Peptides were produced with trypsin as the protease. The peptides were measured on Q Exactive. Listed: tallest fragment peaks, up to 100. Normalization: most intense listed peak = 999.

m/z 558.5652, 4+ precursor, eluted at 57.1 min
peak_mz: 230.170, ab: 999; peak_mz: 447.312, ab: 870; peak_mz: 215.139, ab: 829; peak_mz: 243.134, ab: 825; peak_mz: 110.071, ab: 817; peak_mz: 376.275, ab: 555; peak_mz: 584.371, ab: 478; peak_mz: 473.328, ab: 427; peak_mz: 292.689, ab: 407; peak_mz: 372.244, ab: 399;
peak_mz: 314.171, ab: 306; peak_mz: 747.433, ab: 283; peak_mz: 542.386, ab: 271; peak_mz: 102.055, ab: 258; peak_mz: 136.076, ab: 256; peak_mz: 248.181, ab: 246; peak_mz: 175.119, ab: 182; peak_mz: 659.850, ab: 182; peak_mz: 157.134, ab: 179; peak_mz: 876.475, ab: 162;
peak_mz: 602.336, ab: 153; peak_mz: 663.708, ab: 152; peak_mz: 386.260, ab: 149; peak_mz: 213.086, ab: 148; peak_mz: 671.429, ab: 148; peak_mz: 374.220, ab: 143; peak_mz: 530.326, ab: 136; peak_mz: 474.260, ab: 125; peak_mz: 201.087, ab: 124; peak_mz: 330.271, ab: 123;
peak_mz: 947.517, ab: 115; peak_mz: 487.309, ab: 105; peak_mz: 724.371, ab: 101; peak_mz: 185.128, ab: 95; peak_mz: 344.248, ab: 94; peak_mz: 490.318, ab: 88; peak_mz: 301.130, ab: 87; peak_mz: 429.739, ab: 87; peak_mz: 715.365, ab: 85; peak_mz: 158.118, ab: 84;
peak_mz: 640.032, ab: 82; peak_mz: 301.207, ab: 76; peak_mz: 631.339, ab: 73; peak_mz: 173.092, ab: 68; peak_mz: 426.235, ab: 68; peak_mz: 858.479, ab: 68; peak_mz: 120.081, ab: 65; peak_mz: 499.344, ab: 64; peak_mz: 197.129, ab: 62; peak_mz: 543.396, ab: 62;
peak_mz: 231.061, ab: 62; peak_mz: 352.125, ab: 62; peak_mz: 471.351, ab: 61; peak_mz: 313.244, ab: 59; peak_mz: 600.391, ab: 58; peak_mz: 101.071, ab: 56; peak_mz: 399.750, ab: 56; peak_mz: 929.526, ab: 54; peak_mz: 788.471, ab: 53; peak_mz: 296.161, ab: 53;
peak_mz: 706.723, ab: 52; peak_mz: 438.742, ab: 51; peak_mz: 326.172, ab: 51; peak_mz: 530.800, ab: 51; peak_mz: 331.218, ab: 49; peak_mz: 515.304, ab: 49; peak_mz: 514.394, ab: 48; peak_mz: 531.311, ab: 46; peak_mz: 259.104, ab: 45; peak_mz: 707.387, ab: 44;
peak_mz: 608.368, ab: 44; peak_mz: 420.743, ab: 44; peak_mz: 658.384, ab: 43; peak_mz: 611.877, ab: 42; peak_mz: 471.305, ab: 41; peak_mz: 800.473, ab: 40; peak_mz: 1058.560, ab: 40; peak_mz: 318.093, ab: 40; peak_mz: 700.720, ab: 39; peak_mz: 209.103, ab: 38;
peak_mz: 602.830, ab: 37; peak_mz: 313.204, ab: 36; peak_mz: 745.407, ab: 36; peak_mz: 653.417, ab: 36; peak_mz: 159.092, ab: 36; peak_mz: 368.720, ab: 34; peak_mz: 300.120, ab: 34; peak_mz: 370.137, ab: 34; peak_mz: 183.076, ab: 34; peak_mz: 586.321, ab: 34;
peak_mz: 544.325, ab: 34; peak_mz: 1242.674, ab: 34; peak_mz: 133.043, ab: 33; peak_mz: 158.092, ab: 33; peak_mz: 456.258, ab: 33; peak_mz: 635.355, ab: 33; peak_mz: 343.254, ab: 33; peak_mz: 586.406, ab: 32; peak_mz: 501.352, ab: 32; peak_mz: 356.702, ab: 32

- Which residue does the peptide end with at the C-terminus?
  That is lysine (K).

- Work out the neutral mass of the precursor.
  Evaluating 4 × (m/z − 1.00728) gives 2230.232 Da.

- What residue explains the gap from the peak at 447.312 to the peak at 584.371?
  Difference 137.059, in line with histidine (H) (residue mass 137.059).

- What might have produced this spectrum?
  LEALK(+229.16)EGGGSLAEYHAK(+229.16) [99%]

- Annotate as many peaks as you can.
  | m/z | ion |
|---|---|
| 376.28 | y1 |
| 447.31 | y2 |
| 584.37 | y3 |
| 292.69 | y3^2+ |
| 747.43 | y4 |
| 374.22 | y4^2+ |
| 876.48 | y5 |
| 438.74 | y5^2+ |
| 947.52 | y6 |
| 474.26 | y6^2+ |
| 530.80 | y7^2+ |
| 602.83 | y9^2+ |
| 631.34 | y10^2+ |
| 659.85 | y11^2+ |
| 724.37 | y12^2+ |
| 602.34 | y13^3+ |
| 640.03 | y14^3+ |
| 663.71 | y15^3+ |
| 706.72 | y16^3+ |
| 243.13 | b2 |
| 314.17 | b3 |
| 429.74 | y5-18^2+ |
| 715.37 | y12-18^2+ |
| 296.16 | b3-18 |
| 215.14 | a2 |
| 157.13 | AL-28 internal |
| 173.09 | EA-28 internal |
| 183.08 | EA-18 internal |
| 185.13 | AL internal |
| 201.09 | EA internal |
| 209.10 | HA internal |
| 259.10 | GGGS internal |
| 301.13 | YH internal |
| 471.35 | LK(+229.16) internal |
| 487.31 | K(+229.16)E internal |
| 542.39 | ALK(+229.16) internal |
| 544.33 | K(+229.16)EG internal |
| 600.39 | LK(+229.16)E internal |
| 671.43 | EALK(+229.16) internal |
| 102.06 | imm E |
| 110.07 | imm H |
| 136.08 | imm Y |
| 230.17 | cleaved tag |